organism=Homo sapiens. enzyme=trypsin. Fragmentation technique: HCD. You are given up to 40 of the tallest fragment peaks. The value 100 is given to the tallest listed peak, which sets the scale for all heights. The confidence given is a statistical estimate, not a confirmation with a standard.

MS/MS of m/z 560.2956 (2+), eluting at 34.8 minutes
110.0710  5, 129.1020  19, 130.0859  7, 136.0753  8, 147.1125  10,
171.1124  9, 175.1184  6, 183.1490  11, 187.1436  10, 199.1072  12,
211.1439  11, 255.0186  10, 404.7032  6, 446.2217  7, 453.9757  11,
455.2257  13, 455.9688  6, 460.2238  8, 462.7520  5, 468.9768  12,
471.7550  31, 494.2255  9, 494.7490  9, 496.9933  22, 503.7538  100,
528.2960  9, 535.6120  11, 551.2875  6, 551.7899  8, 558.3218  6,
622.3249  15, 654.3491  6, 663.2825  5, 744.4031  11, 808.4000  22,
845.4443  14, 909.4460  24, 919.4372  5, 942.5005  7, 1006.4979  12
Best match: IPTWKEM(+15.99)AK
Conf.: high
PTMs: oxidation on M7; Formula: C51H82N12O14S; Error: -2.5 ppm; Source protein: ADP-ribose glycohydrolase MACROD1 (MACROD1, Q9BQ69); Protein positions: 125-133; Measured neutral mass: 1118.577 Da
Peaks accounted for: 129.1020 [y(1)-18], 130.0859 [y(1)-17], 147.1125 [y(1)], 171.1124 [int PT-28], 183.1490 [a(2)], 199.1072 [int PT], 211.1439 [b(2)], 404.7032 [y(6)^2], 446.2217 [y(7)-18^2], 455.2257 [y(7)^2], 471.7550 [y(8)-64^2], 494.2255 [y(4)], 494.7490 [y(8)-18^2], 503.7538 [y(8)^2], 528.2960 [prec-64^2], 551.2875 [prec-18^2], 551.7899 [prec-18^2+i], 558.3218 [y(5)-64], 622.3249 [y(5)], 744.4031 [y(6)-64], 808.4000 [y(6)], 845.4443 [y(7)-64], 909.4460 [y(7)], 942.5005 [y(8)-64], 1006.4979 [y(8)]